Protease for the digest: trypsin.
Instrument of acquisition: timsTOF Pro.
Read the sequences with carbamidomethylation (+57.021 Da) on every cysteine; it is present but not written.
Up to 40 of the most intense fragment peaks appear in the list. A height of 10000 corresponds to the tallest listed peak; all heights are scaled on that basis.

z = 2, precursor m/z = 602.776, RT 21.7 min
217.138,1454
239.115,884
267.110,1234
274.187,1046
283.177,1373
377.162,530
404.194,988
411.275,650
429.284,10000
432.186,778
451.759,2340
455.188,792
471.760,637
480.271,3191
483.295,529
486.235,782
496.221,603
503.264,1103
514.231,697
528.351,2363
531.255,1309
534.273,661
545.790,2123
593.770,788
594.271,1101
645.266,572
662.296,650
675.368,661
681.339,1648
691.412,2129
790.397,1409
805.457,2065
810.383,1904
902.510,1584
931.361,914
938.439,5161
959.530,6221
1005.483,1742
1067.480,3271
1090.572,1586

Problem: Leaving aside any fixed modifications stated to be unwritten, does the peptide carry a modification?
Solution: No, none to report.

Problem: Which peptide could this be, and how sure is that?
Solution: HEQEFMEVR 0.99

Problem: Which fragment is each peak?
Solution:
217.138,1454 ?
239.115,884 a2+
267.110,1234 b2+
274.187,1046 y2+
283.177,1373 ?
377.162,530 b3-H2O+
404.194,988 ?
411.275,650 ?
429.284,10000 ?
432.186,778 ?
451.759,2340 ?
455.188,792 ?
471.760,637 ?
480.271,3191 ?
483.295,529 ?
486.235,782 ?
496.221,603 ?
503.264,1103 ?
514.231,697 ?
528.351,2363 ?
531.255,1309 ?
534.273,661 y4+
545.790,2123 ?
593.770,788 prec-H2O++
594.271,1101 prec-H2O++ iso1
645.266,572 ?
662.296,650 ?
675.368,661 ?
681.339,1648 y5+
691.412,2129 ?
790.397,1409 ?
805.457,2065 ?
810.383,1904 y6+
902.510,1584 ?
931.361,914 b7+
938.439,5161 y7+
959.530,6221 ?
1005.483,1742 ?
1067.480,3271 y8+
1090.572,1586 ?
Likely interfering peptide: IMGPNYVPGKK, 2+, precursor 602.33. Ions: y4+ at 429.284; y5+ at 528.351; y6+ at 691.412; y7+ at 805.457; y8+ at 902.510; y9+ at 959.530; y10+ at 1090.572